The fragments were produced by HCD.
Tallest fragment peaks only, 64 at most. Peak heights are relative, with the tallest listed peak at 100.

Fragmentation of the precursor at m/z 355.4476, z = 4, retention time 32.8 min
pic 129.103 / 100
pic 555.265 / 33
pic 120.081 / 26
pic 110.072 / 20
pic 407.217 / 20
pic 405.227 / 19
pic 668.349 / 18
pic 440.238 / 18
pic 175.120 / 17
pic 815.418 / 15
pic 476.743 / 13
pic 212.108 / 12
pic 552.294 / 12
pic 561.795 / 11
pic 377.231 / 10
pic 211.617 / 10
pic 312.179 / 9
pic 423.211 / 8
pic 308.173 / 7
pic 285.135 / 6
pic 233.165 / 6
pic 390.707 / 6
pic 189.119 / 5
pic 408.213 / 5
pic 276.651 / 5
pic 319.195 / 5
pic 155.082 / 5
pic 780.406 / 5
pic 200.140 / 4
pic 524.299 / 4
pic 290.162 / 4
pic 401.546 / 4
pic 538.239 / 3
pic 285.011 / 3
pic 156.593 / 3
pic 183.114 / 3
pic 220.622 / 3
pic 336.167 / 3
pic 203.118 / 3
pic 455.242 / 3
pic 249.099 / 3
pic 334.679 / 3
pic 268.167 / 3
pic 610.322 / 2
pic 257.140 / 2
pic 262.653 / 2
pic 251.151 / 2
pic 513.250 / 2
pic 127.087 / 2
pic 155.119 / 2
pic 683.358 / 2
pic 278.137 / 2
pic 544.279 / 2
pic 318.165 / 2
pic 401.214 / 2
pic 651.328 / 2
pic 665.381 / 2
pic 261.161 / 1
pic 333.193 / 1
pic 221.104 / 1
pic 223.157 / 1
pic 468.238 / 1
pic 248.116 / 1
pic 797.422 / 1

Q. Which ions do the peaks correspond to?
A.
* 175.120 = y(1)
* 312.179 = y(2)
* 156.593 = y(2)++
* 440.238 = y(3)
* 220.622 = y(3)++
* 555.265 = y(4)
* 278.137 = y(4)++
* 668.349 = y(5)
* 334.679 = y(5)++
* 815.418 = y(6)
* 408.213 = y(6)++
* 476.743 = y(7)++
* 318.165 = y(7)+++
* 561.795 = y(9)++
* 610.322 = y(10)++
* 407.217 = y(10)+++
* 200.140 = b(2)
* 423.211 = y(3)-NH3
* 212.108 = y(3)-NH3++
* 538.239 = y(4)-NH3
* 651.328 = y(5)-NH3
* 183.114 = b(2)-NH3
* 127.087 = int PG-CO
* 155.082 = int PG
* 223.157 = int LH-CO
* 233.165 = int FI-CO
* 251.151 = int LH
* 257.140 = int HF-CO
* 261.161 = int FI
* 268.167 = int PGL
* 285.135 = int HF
* 308.173 = int GLH
* 405.227 = int PGLH
* 455.242 = int GLHF
* 513.250 = int HFID
* 552.294 = int PGLHF
* 665.381 = int PGLHFI
* 110.072 = Imm-H
* 120.081 = Imm-F

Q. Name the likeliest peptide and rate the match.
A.
1. AKPGLHFIDQHR | very high

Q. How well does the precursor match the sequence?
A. Referenced to the computed m/z of 355.4467, the error is +2.4 ppm.

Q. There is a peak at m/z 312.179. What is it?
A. It is y(2) at m/z 312.179: the last 2 residues (HR), charge 1+.

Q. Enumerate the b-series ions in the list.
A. b2.